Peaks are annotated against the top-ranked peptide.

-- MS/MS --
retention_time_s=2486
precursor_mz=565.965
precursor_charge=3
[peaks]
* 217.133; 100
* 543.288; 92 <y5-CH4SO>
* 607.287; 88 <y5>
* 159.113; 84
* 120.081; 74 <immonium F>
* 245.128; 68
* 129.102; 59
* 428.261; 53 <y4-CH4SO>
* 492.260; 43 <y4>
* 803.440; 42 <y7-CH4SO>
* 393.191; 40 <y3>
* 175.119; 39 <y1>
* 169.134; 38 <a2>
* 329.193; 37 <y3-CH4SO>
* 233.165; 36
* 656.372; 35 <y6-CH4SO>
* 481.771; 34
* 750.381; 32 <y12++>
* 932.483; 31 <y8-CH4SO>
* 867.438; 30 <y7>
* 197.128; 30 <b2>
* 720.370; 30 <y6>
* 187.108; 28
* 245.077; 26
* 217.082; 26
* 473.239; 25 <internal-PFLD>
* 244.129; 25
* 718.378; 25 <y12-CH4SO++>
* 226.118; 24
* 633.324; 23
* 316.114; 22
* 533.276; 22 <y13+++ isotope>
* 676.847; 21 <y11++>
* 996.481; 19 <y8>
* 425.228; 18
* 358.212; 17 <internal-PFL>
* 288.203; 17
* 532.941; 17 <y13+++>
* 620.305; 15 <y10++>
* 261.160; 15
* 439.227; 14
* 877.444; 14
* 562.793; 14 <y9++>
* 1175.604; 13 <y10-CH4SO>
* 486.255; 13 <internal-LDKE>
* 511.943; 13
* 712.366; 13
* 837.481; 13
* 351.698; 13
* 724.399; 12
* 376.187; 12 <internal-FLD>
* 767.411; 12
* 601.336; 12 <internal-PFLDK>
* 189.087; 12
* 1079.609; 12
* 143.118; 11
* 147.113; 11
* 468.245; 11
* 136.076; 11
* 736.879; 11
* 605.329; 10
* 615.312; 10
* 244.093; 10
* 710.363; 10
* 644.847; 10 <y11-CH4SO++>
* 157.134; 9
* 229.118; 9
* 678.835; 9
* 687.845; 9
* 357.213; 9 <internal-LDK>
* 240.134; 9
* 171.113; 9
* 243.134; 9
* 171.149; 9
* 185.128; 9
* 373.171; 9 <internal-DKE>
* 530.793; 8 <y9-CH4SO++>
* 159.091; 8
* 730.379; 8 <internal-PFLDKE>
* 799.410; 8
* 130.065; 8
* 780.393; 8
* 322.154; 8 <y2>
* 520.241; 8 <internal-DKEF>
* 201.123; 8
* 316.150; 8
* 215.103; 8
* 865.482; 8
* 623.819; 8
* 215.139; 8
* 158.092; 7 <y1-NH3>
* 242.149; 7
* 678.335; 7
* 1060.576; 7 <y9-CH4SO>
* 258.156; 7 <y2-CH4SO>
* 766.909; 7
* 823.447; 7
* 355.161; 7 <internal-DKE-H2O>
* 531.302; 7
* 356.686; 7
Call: VPFLDKEFIDVAM[Oxidation]R (confidence 99%)
Elemental formula: C78H122N18O22S
Calculated mass: 1694.8702 Da
Intensity explained: 50%
Cleavages seen: 13 of 13
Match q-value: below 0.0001
Protein match: asparagine synthase (glutamine-hydrolyzing) (asnB, B6EHL2)
Location: 402-415
Protein's organism: Aliivibrio salmonicida
Precursor neutral mass: 1694.873 Da
Order not fixed by the main ion series: none

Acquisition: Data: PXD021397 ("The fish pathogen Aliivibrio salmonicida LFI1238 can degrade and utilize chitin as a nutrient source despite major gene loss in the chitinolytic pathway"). Sample: Aliivibrio salmonicida LFI1238. Conditions of this sample: strain: LFI1238; medium: minimal medium with 1% beta-chitin as sole carbon source; time: mid-exponential phase. The proteins underwent trypsin digestion. Acquisition: HCD on Q Exactive.